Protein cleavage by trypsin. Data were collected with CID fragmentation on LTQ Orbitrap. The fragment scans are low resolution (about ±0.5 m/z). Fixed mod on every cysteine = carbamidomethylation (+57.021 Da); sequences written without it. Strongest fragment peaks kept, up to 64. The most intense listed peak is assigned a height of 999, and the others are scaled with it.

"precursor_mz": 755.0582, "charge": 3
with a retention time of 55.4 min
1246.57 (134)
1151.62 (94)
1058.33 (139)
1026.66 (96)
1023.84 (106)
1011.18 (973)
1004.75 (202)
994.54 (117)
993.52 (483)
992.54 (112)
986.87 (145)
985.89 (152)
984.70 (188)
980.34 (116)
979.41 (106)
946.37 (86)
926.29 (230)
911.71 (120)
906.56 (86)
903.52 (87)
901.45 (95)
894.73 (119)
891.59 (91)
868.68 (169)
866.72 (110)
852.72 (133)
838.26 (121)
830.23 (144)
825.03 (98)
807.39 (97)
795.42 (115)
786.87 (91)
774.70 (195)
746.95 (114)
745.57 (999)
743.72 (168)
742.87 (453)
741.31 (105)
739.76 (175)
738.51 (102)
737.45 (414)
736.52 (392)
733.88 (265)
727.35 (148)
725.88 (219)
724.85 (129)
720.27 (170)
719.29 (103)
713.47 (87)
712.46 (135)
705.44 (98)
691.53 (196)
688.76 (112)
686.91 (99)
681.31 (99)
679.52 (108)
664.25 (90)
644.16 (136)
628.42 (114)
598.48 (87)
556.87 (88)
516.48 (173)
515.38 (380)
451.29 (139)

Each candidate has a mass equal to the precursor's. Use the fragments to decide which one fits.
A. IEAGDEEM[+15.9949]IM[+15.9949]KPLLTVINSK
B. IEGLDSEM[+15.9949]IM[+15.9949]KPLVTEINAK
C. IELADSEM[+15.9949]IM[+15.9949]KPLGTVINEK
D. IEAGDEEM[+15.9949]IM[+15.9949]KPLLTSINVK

(B)

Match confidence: 99%
Assigned peaks: y7 774.70, y9 +PL 984.70, y15++ 868.68, y16++ +D 926.29, y18++ +GL 1011.18, b8 891.59, b9 +I 1004.75, b10 +M[+15.9949] 1151.62, b13++ +KPL 745.57, b18++ 1023.84, b13-H2O++ 736.52